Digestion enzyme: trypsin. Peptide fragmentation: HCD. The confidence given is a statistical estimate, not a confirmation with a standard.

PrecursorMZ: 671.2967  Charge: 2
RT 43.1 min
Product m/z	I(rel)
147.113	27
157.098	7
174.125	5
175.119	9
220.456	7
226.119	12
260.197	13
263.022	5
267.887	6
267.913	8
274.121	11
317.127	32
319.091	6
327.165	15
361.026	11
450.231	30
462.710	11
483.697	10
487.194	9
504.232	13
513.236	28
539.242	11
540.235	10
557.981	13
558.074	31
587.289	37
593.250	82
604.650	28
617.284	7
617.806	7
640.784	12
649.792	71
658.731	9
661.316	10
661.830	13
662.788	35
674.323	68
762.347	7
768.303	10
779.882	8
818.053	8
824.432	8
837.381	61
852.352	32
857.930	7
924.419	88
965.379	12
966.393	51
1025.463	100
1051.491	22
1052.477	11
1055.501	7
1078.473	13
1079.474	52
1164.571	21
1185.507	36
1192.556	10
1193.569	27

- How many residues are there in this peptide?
  Peptide length = 11 residues.

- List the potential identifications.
  1. [Carbamyl]-LC[Carbamidomethyl]TSYSHSSTR (99%)

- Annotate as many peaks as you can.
  157.098 is b1+ | 175.119 is y1+ | 317.127 is b2+ | 450.231 is y4+ | 462.710 is y8++ | 487.194 is b4-H2O+ | 504.232 is y9-H2O++ | 513.236 is y9++ | 587.289 is y5+ | 593.250 is y10++ | 662.788 is precursor-NH3++ | 674.323 is y6+ | 837.381 is y7+ | 924.419 is y8+ | 1025.463 is y9+ | 1185.507 is y10+

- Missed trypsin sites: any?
  Zero.

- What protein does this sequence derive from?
  Golgi SNAP receptor complex member 1 (GOSR1, O95249), residues 33 to 43.

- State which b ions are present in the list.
  b1 and b2.

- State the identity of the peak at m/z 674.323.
  The annotation at m/z 674.323 is y6+, which stands for the last 6 residues (SHSSTR), charge 1+.